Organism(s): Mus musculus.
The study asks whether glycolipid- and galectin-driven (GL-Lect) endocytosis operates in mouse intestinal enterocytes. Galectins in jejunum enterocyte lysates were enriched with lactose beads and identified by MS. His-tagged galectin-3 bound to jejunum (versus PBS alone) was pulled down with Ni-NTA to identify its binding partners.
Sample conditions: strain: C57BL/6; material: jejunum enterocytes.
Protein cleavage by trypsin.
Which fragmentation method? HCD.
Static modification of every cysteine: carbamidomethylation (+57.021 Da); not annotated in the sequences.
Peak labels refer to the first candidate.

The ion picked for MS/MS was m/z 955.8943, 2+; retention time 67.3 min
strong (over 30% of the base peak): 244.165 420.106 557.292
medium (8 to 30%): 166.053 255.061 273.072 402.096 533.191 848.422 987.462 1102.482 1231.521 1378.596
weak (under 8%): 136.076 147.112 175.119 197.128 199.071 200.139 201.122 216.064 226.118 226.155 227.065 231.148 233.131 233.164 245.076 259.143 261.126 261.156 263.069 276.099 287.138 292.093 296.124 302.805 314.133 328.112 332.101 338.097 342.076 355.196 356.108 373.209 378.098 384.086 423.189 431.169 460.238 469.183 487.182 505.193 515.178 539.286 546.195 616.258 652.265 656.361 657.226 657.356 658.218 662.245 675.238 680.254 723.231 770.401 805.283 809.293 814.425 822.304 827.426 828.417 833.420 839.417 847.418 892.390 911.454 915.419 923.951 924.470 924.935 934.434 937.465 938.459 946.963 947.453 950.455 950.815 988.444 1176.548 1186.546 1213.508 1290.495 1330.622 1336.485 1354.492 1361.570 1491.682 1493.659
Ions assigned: y5 = 557.292; b3 = 420.106; y2 = 244.165; y12 = 1378.596; b3-18 = 402.096; y11 = 1231.521; b4 = 533.191; y10 = 1102.482; y9 = 987.462; b2-18 = 255.061; b2 = 273.072; y8 = 827.426; a4 = 505.193; y6 = 656.361; y3-18 = 355.196; b11 = 1354.492; y2-18 = 226.155; y1 = 147.112; b4-18 = 515.178; y13 = 1491.682; b5 = 680.254; int(PSE) = 314.133; y5-18 = 539.286; int(CGNV) = 431.169; y11-18 = 1213.508; int(PSE-18) = 296.124; y4 = 460.238; int(M(+15.99)I-28) = 233.131; y12-17 = 1361.570; b11-64 = 1290.495; y3 = 373.209; a5 = 652.265; b6 = 809.293; int(M(+15.99)I) = 261.126; a2 = 245.076; y7 = 770.401; b3-64 = 356.108; int(DM(+15.99)) = 263.069; int(VP) = 197.128; y11^2 = 616.258; b5-18 = 662.245; b11-18 = 1336.485; int(CGN) = 332.101
Leading candidate: (+42.01)-DDM(+15.99)IFEDCGNVPSEPK (confidence 0.75); alternatively anything else (confidence 0.25)
Observed mass: 1909.774 Da